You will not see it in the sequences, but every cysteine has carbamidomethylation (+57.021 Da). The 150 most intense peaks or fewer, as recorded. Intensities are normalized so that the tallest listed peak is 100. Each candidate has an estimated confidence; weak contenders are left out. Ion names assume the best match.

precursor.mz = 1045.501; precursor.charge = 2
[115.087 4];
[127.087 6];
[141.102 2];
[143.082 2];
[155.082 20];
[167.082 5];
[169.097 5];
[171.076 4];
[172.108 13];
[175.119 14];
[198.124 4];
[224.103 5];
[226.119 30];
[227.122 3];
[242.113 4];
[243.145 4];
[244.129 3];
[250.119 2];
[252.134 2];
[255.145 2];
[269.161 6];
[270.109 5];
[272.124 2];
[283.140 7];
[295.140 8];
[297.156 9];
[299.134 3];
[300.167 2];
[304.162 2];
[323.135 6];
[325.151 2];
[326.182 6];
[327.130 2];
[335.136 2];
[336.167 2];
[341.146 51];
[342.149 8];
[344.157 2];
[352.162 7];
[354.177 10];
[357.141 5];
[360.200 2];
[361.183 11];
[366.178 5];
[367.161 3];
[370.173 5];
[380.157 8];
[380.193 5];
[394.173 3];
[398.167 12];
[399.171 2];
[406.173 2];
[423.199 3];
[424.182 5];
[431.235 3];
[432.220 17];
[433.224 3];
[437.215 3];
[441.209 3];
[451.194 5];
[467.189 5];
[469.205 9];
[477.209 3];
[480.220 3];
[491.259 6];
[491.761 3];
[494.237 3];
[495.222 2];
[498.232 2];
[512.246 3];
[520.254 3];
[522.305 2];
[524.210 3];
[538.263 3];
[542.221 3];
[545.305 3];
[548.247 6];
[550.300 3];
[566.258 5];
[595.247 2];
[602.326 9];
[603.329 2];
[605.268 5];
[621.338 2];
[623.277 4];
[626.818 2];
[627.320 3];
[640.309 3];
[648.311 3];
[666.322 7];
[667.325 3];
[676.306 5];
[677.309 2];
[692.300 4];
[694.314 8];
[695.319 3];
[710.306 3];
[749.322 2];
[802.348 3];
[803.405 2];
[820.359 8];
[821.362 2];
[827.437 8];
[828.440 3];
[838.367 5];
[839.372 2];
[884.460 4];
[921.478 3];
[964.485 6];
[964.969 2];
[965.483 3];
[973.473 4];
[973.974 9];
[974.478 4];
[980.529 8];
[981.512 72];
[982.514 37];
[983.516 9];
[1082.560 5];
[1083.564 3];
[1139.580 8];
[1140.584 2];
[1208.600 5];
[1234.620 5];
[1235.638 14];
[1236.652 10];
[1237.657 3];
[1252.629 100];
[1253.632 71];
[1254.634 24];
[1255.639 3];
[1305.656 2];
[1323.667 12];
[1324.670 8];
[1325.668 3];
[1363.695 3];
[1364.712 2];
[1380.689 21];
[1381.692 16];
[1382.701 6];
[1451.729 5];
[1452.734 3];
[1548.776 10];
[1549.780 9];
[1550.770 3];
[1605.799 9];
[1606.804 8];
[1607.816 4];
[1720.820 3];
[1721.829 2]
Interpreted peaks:
y1 +R: 175.119
y2 +Q(+0.98): 304.162
y3 +G: 361.183
y13: 1252.629
y13^2+: 626.818
y14 +A: 1323.667
y15 +G: 1380.689
y16 +A: 1451.729
y17 +P: 1548.776
y18 +G: 1605.799
y18^2+: 803.405
y19 +D: 1720.820
y22^2+ +PGA: 973.473
b3 +GSP: 242.113
b4 +G: 299.134
b5 +A: 370.173
b7 +DG: 542.221
b9 +PA: 710.306
b11 +GA: 838.367
y3-NH3: 344.157
y13-H2O: 1234.620
y14-H2O: 1305.656
b3-H2O: 224.103
b5-H2O: 352.162
b6-H2O: 467.189
b7-H2O: 524.210
b9-H2O: 692.300
b10-H2O: 749.322
b11-H2O: 820.359
PGA internal: 226.119
PGP internal: 252.134
DGP internal: 270.109
GPQ internal: 283.140
PAGA internal: 297.156
PGAD internal: 341.146
PGPQ internal: 380.193
PGADG internal: 398.167
PGPQG internal: 437.215
PGADGP internal: 495.222
PGPQGI internal: 550.300
PGA internal iso1: 227.122
PGAD internal iso1: 342.149
PGADG internal iso1: 399.171
y13^2+ iso1: 627.320
b11-H2O iso1: 821.362
b11 iso1: 839.372
y22^2+ iso1: 973.974
y22^2+ iso2: 974.478
y13 iso1: 1253.632
y13 iso2: 1254.634
y13 iso3: 1255.639
y14 iso1: 1324.670
y14 iso2: 1325.668
y15 iso1: 1381.692
y15 iso2: 1382.701
y16 iso1: 1452.734
y17 iso1: 1549.780
y18 iso1: 1606.804
y18 iso2: 1607.816
y19 iso1: 1721.829
Assignment: GSPGADGPAGAPGTPGPQGISGQ(+0.98)R (95%)
Modified residues: deamidation on Q23
Formula: C86H136N28O33
Share of listed intensity explained: 53%
Neutral mass: 2088.987 Da
Order not shown by the fragments: G1-S2, P12-S21

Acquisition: Digestion enzyme: trypsin. The data come from Q Exactive.